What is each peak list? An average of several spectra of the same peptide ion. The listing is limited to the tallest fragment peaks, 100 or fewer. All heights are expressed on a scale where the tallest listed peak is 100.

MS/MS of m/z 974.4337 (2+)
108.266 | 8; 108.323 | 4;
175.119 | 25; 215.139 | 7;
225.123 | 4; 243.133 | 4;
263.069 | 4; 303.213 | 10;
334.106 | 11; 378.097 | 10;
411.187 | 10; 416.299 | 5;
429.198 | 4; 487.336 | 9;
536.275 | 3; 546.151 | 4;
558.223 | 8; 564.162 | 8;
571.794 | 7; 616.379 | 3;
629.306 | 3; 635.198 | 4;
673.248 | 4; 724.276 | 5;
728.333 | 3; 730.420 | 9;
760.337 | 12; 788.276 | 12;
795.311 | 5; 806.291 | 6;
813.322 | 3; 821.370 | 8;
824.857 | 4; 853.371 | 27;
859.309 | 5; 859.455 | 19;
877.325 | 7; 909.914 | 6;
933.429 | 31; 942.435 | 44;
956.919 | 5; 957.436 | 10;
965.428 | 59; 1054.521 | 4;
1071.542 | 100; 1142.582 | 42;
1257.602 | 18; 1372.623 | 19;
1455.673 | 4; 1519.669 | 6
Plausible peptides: {"ELGEM(+15.99)DDAPDENEALKR": "99%"}
Chemical formula: C78H126N22O34S; Theoretical neutral mass: 1946.8528 Da; Intensity explained: 87%; Backbone bonds with an ion: 15 of 16; From protein: Lon protease (lon, P0A9M0); Organism: Escherichia coli; Order taken from the database: P9-D10
Fragment ions: 1071.542 (y9+); 965.428 (parent-H2O++); 942.435 (parent-CH4SO++); 1142.582 (y10+); 853.371 (y15++); 175.119 (y1+); 1372.623 (y12+); 859.455 (y7+); 1257.602 (y11+); 760.337 (y13++); 788.276 (b7-H2O+); 334.106 (internal GEM(+15.99)); 303.213 (y2+); 411.187 (b4-H2O+); 378.097 (internal M(+15.99)DD); 730.420 (y6+); 487.336 (y4+); 821.370 (y15-CH4SO++); 558.223 (b5-H2O+); 571.794 (y10++); 877.325 (b8+); 215.139 (a2+); 909.914 (y16++); 806.291 (b7+); 1519.669 (y13+); 416.299 (y3+); 859.309 (b8-H2O+); 429.198 (b4+); 824.857 (y14++); 225.123 (b2-H2O+); 243.133 (b2+); 263.069 (internal M(+15.99)D); 673.248 (b6-H2O+); 1054.521 (y9-NH3+); 1455.673 (y13-CH4SO+); 813.322 (b8-CH4SO+); 728.333 (y13-CH4SO++); 616.379 (y5+); 629.306 (y11++); 536.275 (y9++)

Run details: Taxonomy: Escherichia coli. How were the ions fragmented? By HCD.